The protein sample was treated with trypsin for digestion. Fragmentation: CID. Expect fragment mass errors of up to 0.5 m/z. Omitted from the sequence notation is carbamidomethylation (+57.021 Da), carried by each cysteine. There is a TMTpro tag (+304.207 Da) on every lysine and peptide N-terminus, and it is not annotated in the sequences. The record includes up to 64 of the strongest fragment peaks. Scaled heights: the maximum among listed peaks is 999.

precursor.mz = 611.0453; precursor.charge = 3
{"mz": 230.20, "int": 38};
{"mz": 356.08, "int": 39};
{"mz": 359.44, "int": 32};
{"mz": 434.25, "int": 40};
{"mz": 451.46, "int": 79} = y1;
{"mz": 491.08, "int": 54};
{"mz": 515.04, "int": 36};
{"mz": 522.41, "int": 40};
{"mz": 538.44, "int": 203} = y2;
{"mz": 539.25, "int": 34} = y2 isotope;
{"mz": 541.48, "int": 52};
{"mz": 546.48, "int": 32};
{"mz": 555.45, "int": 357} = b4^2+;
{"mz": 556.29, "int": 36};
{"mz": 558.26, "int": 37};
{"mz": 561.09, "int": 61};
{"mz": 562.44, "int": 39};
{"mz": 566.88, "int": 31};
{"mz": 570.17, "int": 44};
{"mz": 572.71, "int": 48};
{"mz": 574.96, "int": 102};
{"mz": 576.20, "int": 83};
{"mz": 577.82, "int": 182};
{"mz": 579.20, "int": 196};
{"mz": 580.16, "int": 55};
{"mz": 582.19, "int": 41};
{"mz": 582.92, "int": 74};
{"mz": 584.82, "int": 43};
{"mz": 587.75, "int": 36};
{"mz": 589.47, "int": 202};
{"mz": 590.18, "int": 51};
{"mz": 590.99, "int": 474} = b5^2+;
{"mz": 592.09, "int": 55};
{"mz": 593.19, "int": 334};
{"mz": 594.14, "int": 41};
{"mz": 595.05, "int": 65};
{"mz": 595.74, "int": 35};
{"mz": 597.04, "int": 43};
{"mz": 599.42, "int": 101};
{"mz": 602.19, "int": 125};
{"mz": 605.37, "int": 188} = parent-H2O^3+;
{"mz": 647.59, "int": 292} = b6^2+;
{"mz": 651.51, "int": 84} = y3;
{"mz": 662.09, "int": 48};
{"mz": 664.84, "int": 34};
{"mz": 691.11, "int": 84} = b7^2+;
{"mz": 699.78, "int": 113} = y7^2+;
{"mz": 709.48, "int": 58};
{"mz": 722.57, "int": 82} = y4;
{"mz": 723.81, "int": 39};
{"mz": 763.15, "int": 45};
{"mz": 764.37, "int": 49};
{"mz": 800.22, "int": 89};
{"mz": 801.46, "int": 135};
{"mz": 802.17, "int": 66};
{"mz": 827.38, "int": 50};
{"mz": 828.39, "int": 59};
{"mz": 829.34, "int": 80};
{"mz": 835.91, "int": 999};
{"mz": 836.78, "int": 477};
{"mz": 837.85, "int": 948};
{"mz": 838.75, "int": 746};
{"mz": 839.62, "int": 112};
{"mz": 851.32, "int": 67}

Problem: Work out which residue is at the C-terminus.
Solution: It is lysine (K).

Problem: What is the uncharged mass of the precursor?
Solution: Evaluating 3 × (m/z − 1.00728) gives 1830.114 Da.

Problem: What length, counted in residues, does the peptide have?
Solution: 8 residues.

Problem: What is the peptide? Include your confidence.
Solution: EKNEAISK
P(correct): 0.98
Alternatives: -

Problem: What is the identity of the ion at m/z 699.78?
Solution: At m/z 699.78 the ion is y7^2+, which denotes the last 7 residues (KNEAISK), charge 2+.

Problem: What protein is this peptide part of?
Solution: HAUS augmin-like complex subunit 6 (HAUS6, Q7Z4H7), residues 490 to 497.